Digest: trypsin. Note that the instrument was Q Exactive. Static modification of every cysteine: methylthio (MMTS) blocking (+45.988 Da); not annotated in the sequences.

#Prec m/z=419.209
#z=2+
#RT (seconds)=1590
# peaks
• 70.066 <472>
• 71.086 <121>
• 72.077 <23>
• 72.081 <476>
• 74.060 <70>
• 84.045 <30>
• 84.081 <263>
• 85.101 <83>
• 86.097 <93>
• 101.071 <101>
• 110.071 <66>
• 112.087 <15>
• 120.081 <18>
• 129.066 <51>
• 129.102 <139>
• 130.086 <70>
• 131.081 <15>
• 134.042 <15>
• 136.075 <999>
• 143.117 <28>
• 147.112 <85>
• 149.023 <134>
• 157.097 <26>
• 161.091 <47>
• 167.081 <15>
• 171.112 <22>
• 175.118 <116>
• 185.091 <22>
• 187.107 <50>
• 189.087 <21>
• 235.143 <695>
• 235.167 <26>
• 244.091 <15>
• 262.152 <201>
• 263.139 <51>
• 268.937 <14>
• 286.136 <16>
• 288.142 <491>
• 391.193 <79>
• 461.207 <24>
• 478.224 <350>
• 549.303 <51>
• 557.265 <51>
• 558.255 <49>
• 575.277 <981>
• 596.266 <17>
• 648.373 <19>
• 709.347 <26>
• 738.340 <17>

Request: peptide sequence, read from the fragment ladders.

The precursor appears at m/z 419.209 with charge 2+; its neutral mass is 836.403 Da.

y ions: C-terminus first, starting mass water plus a proton (19.018):
y1 175.118: +156.100 = R
y2 262.152: +87.034 = S
y3 391.193: +129.041 = E
y4 478.224: +87.031 = S
y5 575.277: +97.053 = P
y6 738.340: +163.063 = Y
The whole peptide (MH+) lies 99.07 above the last y ion, matching V

The peptide VYPSESR is the match, with a theoretical mass of 836.403 Da.

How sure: 99%
Fragment assignments: 70.066 immonium P | 72.081 immonium V | 84.045 immonium E-18 | 112.087 immonium R-17 | 136.075 immonium Y | 157.097 internal PS-28 | 167.081 internal PS-18 | 175.118 y1 | 185.091 internal PS | 235.143 a2 | 262.152 y2 | 263.139 b2 | 288.142 y5^2+ | 391.193 y3 | 478.224 y4 | 557.265 y5-18 | 558.255 b5-18 | 575.277 y5 | 738.340 y6